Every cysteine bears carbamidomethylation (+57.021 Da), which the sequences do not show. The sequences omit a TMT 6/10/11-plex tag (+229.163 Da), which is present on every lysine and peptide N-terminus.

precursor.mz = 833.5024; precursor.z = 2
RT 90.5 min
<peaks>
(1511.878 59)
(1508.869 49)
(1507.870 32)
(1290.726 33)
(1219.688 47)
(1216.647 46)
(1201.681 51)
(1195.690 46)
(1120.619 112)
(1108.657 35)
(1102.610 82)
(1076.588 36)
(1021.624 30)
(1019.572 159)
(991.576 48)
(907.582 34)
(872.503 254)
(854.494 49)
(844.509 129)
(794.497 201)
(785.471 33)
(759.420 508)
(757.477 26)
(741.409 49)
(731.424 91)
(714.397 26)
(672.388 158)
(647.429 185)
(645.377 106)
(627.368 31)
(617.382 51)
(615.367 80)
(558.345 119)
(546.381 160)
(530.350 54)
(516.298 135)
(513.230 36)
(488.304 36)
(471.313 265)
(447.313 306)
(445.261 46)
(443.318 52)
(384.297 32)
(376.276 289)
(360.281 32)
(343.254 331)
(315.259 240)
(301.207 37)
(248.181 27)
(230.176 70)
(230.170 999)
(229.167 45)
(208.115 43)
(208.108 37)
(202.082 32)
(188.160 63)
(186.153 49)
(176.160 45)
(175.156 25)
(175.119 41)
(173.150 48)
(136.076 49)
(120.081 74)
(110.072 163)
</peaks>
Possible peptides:
1) LQSSNIFTVAK (confidence 0.99)
Modified residues: only the fixed ones
Explained intensity: 77%
Bonds covered: 10 of 10
Protein: AP-1 complex subunit beta-1 (AP1B1, Q10567)
Species: Homo sapiens
Peak assignments:
intact tag	230.170
b5	759.420
b1	343.254
y2	447.313
y1	376.276
b2	471.313
b6	872.503
a1	315.259
y5	794.497
y4	647.429
y3	546.381
b7	1019.572
a6	844.509
b3	558.345
b8	1120.619
b4	645.377
a5	731.424
b8-H2O	1102.610
imm(F)	120.081
a3	530.350
a2	443.318
a4	617.382
b9-H2O	1201.681
b6-H2O	854.494
b5-H2O	741.409
a7	991.576
b9	1219.688
y9	1195.690
y8	1108.657
y6	907.582
b10	1290.726
internal SN	202.082
b4-H2O	627.368
y7	1021.624

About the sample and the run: Species: Homo sapiens. Sample conditions: run type: fraction series; material: cells; fraction: 8. The protease used was trypsin. The fragmentation method was HCD, and the measurements were made on Q Exactive HF.